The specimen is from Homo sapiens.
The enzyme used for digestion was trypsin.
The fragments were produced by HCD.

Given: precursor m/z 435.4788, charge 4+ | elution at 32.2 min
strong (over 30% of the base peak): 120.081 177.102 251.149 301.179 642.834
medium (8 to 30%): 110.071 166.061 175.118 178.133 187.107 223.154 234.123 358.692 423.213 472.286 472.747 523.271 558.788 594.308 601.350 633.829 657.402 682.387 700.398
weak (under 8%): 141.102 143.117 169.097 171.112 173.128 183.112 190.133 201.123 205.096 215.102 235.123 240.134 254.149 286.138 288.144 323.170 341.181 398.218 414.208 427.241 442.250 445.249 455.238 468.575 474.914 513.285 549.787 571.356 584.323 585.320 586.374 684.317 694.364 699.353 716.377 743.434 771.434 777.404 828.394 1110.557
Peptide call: GFLHPAATVEDAAQRR
Probability: 99%
Elemental formula: C75H119N25O23 | Error: -2.9 ppm | Matched intensity: 74% | Backbone bonds with an ion: 10 of 15 | Taxon: Homo sapiens
Fragment ions:
imm H: 110.071
imm F: 120.081
int PA-CO: 141.102
int PA: 169.097
y1+: 175.118
a2+: 177.102
y5+++: 201.123
b2+: 205.096
int LH-CO: 223.154
int PAA: 240.134
int LH: 251.149
y5++: 301.179
int PAAT: 341.181
y6++: 358.692
int FLH: 398.218
y7-H2O++: 414.208
y7++: 423.213
a4+: 427.241
y3-NH3+: 442.250
b4+: 455.238
y8++: 472.747
y4-NH3+: 513.285
y9++: 523.271
y10-H2O++: 549.787
y10++: 558.788
y5-NH3+: 584.323
y11++: 594.308
y5+: 601.350
y12-H2O++: 633.829
y12++: 642.834
b7+: 694.364
y6-NH3+: 699.353
y6+: 716.377
b8-H2O+: 777.404
y7-NH3+: 828.394